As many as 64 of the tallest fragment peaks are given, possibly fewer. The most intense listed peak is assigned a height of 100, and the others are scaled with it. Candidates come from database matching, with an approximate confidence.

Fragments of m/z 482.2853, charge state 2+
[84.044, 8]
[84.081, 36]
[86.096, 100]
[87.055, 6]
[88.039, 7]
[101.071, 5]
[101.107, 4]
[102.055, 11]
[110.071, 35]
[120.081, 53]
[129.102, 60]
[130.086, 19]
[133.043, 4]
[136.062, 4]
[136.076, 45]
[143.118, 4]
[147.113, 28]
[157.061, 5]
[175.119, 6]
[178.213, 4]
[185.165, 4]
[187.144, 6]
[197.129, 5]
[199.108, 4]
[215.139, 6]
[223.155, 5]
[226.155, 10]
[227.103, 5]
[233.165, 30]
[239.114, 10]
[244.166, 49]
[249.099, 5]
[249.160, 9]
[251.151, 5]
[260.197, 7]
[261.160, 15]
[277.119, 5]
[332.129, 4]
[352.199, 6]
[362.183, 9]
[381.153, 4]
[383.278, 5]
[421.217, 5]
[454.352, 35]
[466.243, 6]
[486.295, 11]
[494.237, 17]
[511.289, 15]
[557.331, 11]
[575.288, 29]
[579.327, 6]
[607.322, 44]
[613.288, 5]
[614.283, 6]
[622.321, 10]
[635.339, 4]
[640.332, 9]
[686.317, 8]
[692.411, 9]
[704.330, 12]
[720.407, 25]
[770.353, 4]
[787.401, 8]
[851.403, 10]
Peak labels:
ion	m/z
imm(L/I)	86.10
y1-H2O	129.10
y2	244.17
b5	607.32
imm(K-NH3)	84.08
y1	147.11
b6	720.41
y1-NH3	130.09
b4	494.24
y2-H2O	226.16
a6	692.41
a4	466.24
a5	579.33
a1	101.11
Peptide matches:
  KLT[+79.9663]AIIPK (almost certain, 99%)
Modifications: phosphorylation on T3; Mass error: -0.5 ppm; Bond coverage: 4 of 7; Observed mass: 962.556 Da; Residues the ladder does not order: K1-A4

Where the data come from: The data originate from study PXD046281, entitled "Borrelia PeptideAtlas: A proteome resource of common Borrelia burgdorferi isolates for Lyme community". Sample source (organism): Borreliella burgdorferi. Sample conditions: run type: fraction series; strain: B31-5A4; extract: total proteome, high pH reversed-phase fractionation; fraction: fraction 2.